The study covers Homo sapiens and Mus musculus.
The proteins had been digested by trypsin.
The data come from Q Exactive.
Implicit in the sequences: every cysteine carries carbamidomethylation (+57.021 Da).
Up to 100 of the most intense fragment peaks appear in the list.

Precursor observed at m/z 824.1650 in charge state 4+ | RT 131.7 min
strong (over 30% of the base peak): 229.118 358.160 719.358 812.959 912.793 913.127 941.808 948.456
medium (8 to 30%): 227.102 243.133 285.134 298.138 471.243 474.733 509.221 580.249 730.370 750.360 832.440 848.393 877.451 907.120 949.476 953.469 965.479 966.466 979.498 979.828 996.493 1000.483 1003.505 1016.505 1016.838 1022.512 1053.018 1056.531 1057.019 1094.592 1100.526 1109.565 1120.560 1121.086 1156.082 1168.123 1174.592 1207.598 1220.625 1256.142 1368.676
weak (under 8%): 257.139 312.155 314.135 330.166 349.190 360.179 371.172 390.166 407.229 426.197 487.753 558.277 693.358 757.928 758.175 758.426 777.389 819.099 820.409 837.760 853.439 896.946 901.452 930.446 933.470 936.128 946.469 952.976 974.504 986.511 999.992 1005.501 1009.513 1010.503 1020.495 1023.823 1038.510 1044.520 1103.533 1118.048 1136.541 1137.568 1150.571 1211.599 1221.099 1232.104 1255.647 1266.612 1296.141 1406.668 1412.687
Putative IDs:
1) DIELSPEAQAKIDRYTQQGFGNLPICMAK, 0.99
Modified residues: only the fixed ones; Formula: C143H229N39O46S2; Calculated monoisotopic mass: 3292.6220 Da; Bond coverage: 17 of 28; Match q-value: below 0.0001; Protein match: Monofunctional C1-tetrahydrofolate synthase, mitochondrial (MTHFD1L, Q6UB35); Taxon: Homo sapiens; Measured neutral mass: 3292.631 Da; Residues whose order the peaks leave open: D1-I2, P6-E7, A8-Q9, D13-Q18, P24-I25, M27-K29
Fragment assignments: {"y24^3+ iso1": 913.127, "b2": 229.118, "y6": 719.358, "b3": 358.160, "y25^3+": 941.808, "y24^3+": 912.793, "y26^3+ iso1": 979.828, "y27^3+": 1022.512, "y4": 509.221, "y9": 1003.505, "y20^2+": 1156.082, "y19^2+": 1120.560, "y24^2+": 1368.676, "y11": 1207.598, "y26^3+": 979.498, "y22^2+ iso1": 1256.142, "b4": 471.243, "b21^2+": 1174.592, "y7": 832.440, "int. PEA": 298.138, "y18^2+": 1056.531, "int. SPE": 314.135, "y21-17^2+": 1211.599, "y22^2+": 1255.647, "y8": 946.469, "int. PIC": 371.172, "y6^2+": 360.179, "b20-17^2+": 1137.568, "y10": 1150.571, "y17^2+": 999.992, "y16-18^2+": 933.470, "y3": 349.190, "int. PEAQ": 426.197, "a3": 330.166, "b5": 558.277}